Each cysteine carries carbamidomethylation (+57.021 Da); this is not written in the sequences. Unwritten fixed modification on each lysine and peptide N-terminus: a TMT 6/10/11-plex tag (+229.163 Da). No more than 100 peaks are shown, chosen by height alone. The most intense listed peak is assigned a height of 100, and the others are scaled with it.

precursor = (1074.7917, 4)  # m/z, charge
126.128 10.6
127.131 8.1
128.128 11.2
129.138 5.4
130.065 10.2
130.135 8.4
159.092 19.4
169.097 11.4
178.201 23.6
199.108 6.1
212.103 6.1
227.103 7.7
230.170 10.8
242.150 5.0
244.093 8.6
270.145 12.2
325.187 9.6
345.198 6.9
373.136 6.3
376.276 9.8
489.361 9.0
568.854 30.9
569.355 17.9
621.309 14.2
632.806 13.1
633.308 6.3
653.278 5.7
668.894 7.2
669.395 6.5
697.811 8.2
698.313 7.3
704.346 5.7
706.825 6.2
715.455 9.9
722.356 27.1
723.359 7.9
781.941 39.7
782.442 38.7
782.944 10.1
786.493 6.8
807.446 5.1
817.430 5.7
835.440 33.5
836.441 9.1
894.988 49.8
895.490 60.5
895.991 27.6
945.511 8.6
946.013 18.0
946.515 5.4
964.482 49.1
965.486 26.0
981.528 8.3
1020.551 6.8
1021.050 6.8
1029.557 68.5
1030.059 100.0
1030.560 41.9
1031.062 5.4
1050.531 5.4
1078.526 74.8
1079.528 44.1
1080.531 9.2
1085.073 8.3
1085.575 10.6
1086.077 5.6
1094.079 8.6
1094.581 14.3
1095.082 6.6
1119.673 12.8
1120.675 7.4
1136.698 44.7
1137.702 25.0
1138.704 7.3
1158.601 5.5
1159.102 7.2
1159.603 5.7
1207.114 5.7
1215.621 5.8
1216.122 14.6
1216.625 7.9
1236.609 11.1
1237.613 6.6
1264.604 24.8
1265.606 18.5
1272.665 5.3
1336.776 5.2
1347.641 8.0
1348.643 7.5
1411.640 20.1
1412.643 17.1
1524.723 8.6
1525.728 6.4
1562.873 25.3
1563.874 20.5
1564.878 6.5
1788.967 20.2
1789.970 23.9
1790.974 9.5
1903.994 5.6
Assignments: [(376.276, "y1"), (489.361, "y2"), (715.455, "y4"), (786.493, "y5"), (1136.698, "y8"), (568.854, "y8++"), (1336.776, "y10"), (668.894, "y10++"), (1562.873, "y12"), (781.941, "y12++"), (1788.967, "y14"), (894.988, "y14++"), (945.511, "y15++"), (1029.557, "y17++"), (1094.079, "y18++"), (1158.601, "y19++"), (1215.621, "y20++"), (345.198, "b1"), (621.309, "b3"), (722.356, "b4"), (835.440, "b5"), (964.482, "b6"), (1078.526, "b7"), (1264.604, "b8"), (1411.640, "b9"), (1524.723, "b10"), (1119.673, "y8-NH3"), (1020.551, "y17-H2O++"), (1085.073, "y18-H2O++"), (1207.114, "y20-NH3++"), (704.346, "b4-H2O"), (817.430, "b5-H2O"), (1347.641, "b9-CH4SO"), (807.446, "a5"), (1050.531, "a7"), (1236.609, "a8"), (169.097, "PA internal"), (199.108, "TP internal"), (227.103, "EP internal"), (242.150, "LQ internal"), (244.093, "EN internal"), (270.145, "PAT internal"), (373.136, "NEE internal"), (653.278, "PEPEAE internal"), (159.092, "W immonium"), (230.170, "whole tag"), (126.128, "reporter ion"), (127.131, "reporter ion"), (128.128, "reporter ion"), (129.138, "reporter ion"), (130.135, "reporter ion"), (569.355, "y8++ isotope"), (669.395, "y10++ isotope"), (723.359, "b4 isotope"), (782.442, "y12++ isotope"), (782.944, "y12++ 2nd isotope"), (836.441, "b5 isotope"), (895.490, "y14++ isotope"), (895.991, "y14++ 2nd isotope"), (946.013, "y15++ isotope"), (946.515, "y15++ 2nd isotope"), (965.486, "b6 isotope"), (1021.050, "y17-H2O++ isotope"), (1030.059, "y17++ isotope"), (1030.560, "y17++ 2nd isotope"), (1031.062, "y17++ 3rd isotope"), (1079.528, "b7 isotope"), (1080.531, "b7 2nd isotope"), (1085.575, "y18-H2O++ isotope"), (1086.077, "y18-H2O++ 2nd isotope"), (1094.581, "y18++ isotope"), (1095.082, "y18++ 2nd isotope"), (1120.675, "y8-NH3 isotope"), (1137.702, "y8 isotope"), (1138.704, "y8 2nd isotope"), (1159.102, "y19++ isotope"), (1159.603, "y19++ 2nd isotope"), (1216.122, "y20++ isotope"), (1216.625, "y20++ 2nd isotope"), (1237.613, "a8 isotope"), (1265.606, "b8 isotope"), (1348.643, "b9-CH4SO isotope"), (1412.643, "b9 isotope"), (1525.728, "b10 isotope"), (1563.874, "y12 isotope"), (1564.878, "y12 2nd isotope"), (1789.970, "y14 isotope"), (1790.974, "y14 2nd isotope")]
Rank 1: DFETLENWM(ox)LQTLNEEPATPEPEAEPPRAPELK
Match probability: 99%
Runners-up: nothing close
Molecular formula: C185[13C]8H297N43[15N]2O63S
Theoretical neutral mass: 4295.1350 Da
Precursor mass error: +0.6 ppm

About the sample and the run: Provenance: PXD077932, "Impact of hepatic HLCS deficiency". Sample organism: Mus musculus. Sample details: run type: fraction series; material: liver; genotype: Hlcs floxed; time: 24 h fasted; tmt mix: eGFP-injected control and iCre-injected Hlcs liver knockout; fraction: 15. The digesting enzyme was trypsin. Tandem mass spectra were obtained on Orbitrap Fusion Lumos by means of HCD fragmentation.